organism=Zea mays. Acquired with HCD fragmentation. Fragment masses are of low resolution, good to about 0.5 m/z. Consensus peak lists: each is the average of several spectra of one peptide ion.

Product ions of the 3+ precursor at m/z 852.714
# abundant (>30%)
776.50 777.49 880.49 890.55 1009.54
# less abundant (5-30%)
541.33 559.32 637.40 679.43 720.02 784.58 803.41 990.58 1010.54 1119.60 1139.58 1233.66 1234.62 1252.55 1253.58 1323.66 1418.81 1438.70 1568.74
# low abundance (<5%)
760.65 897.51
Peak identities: {"y7": 776.50, "y8": 890.55, "b8": 1009.54, "y7 M+1": 777.49, "b7": 880.49, "b8 M+1": 1010.54, "y11": 1233.66, "b11": 1252.55, "y6": 679.43, "b13": 1438.70, "b12": 1323.66, "b13++": 720.02, "b11 M+1": 1253.58, "b14++": 784.58, "y14": 1418.81}
Proposed sequence: SRYDNPFEEGGADEVNPFADQAK (0.99)
Mods: none | Molecular formula: C110H158N30O41 | Calculated mass: 2555.1201 Da | Share of listed intensity explained: 78% | Backbone bonds with an ion: 10 of 22 | Residues whose order the peaks leave open: S1-F7, F18-K23